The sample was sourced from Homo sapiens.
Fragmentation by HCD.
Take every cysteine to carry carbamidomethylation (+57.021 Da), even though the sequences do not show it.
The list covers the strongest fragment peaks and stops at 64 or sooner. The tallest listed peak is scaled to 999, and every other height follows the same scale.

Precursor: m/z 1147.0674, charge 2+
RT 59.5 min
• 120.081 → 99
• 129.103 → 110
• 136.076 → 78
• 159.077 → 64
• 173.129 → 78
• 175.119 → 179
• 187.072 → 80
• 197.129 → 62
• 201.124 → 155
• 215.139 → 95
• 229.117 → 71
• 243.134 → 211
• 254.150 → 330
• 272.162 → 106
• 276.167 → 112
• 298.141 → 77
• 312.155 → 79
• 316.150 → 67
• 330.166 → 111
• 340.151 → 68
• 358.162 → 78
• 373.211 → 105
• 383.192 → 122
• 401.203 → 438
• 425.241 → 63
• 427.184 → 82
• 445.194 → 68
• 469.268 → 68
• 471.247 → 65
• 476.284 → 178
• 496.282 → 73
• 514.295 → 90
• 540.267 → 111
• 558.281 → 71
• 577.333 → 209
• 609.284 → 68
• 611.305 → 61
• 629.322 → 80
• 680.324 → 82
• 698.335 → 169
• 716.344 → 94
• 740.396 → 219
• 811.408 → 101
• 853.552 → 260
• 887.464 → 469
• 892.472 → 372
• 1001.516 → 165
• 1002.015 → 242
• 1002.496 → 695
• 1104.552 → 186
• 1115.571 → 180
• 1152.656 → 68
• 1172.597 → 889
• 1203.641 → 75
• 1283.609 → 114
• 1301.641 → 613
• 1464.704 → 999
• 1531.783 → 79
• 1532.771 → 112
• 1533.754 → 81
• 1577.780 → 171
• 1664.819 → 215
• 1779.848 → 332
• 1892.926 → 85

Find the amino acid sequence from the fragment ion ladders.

The precursor sits at m/z 1147.0674 with charge 2+, so the neutral mass is 2292.120 Da.

y ions read from the C-terminal end; the starting point is water plus a proton (19.018):
y1 175.119: +156.101 = R
y2 276.167: +101.048 = T
y4 476.284: +200.117 = a gap consistent with L/I + S, or T + V
y5 577.333: +101.049 = T
y6 740.396: +163.063 = Y
y7 887.464: +147.068 = F
y8 1002.496: +115.032 = D
y9 1115.571: +113.075 = L/I
y10 1172.597: +57.026 = G
y11 1301.641: +129.044 = E
y12 1464.704: +163.063 = Y
y13 1577.780: +113.076 = L/I
y14 1664.819: +87.039 = S
y15 1779.848: +115.029 = D
y16 1892.926: +113.078 = L/I
End of the y ladder to MH+: 400.20 = an unassigned stretch

Here is the b series, read from the N-terminus and starting from a proton (1.007):
b2 159.077: +158.070 = a gap consistent with A + S, or G + T
b3 272.162: +113.085 = L/I
b4 401.203: +129.041 = E
b? 716.344: +315.141 = a gap consistent with E + W

Combined: <gap 158.070>LELDSLYEGLDFYT<gap 200.117>TR. These steps give only the mass of each gap. L = Leu or Ile.

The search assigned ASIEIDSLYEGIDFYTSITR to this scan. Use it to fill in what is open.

158.070 Da is AS, whose residues add up to 158.069.
200.117 Da is SI, whose residues add up to 200.116.
The peptide's calculated mass is 2292.116 Da.

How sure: 99%
Assignments: 120.08 -> imm(F); 136.08 -> imm(Y); 159.08 -> b2+; 173.13 -> int(SI-CO); 175.12 -> y1+; 187.07 -> int(EG); 197.13 -> int(IT-H2O); 201.12 -> int(SI); 215.14 -> int(IT); 229.12 -> int(ID); 243.13 -> int(IE); 254.15 -> b3-H2O+; 272.16 -> b3+; 276.17 -> y2+; 298.14 -> int(IDS-H2O); 312.16 -> int(SIE-H2O); 316.15 -> int(IDS); 330.17 -> int(SIE); 340.15 -> int(EID-H2O); 358.16 -> int(EID); 373.21 -> a4+; 383.19 -> b4-H2O+; 401.20 -> b4+; 445.19 -> int(EIDS); 471.25 -> int(IEID); 476.28 -> y4+; 496.28 -> b5-H2O+; 577.33 -> y5+; 611.31 -> b6-H2O+; 698.34 -> b7-H2O+; 716.34 -> b7+; 740.40 -> y6+; 887.46 -> y7+; 1002.50 -> y8+; 1115.57 -> y9+; 1172.60 -> y10+; 1301.64 -> y11+; 1464.70 -> y12+; 1577.78 -> y13+; 1664.82 -> y14+; 1779.85 -> y15+; 1892.93 -> y16+